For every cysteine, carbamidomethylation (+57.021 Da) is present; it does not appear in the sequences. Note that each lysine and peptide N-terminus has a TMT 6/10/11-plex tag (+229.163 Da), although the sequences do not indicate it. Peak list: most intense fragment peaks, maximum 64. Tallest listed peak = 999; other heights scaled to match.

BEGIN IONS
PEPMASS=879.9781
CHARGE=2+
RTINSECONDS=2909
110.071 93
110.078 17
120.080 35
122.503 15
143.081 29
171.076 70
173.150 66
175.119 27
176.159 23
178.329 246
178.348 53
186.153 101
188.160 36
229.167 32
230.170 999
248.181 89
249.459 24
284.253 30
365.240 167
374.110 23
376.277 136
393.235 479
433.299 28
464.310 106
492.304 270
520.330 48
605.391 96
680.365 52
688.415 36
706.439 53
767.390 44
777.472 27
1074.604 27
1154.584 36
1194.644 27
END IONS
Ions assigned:
  376.277 y1 +K
  520.330 y3 +GS
  680.365 y4 +C
  767.390 y5 +S
  1154.584 y9
  393.235 b1 +Y
  492.304 b2 +V
  605.391 b3 +I
  706.439 b4 +T
  777.472 b5 +A
  688.415 b4-H2O
  365.240 a1
  464.310 a2
  230.170 intact tag
Sequences that fit:
1. YVITATNSCGSK: 99%
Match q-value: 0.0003; Source protein: Titin (TTN, Q8WZ42); Residues: 16101-16112

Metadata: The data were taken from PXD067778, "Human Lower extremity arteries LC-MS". The biological source of the sample is Homo sapiens. Sample conditions: material: lower extremity artery. Digestion enzyme: trypsin. Instrument used: TripleTOF 5600. Fragmentation used: HCD.